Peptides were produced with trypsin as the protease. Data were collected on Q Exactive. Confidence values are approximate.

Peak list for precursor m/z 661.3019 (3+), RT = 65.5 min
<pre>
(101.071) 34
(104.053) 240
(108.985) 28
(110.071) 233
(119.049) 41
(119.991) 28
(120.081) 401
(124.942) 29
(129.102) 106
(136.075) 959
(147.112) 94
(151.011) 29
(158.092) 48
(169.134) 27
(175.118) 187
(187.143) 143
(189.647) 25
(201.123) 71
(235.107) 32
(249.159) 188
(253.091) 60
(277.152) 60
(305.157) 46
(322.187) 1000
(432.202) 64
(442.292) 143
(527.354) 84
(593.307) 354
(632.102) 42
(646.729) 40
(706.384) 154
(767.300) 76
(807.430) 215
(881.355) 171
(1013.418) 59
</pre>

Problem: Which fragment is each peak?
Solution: 104.05 immonium M | 110.07 immonium H | 120.08 immonium F | 136.08 immonium Y | 158.09 y1-NH3+ | 175.12 y1+ | 253.09 internal-HD | 305.16 y2-NH3+ | 322.19 y2+ | 432.20 b3+ | 593.31 y5+ | 706.38 y6+ | 807.43 y7+ | 881.36 b7+

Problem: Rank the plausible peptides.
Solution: FFHDGYNMYTLGVDFR, confident, 99%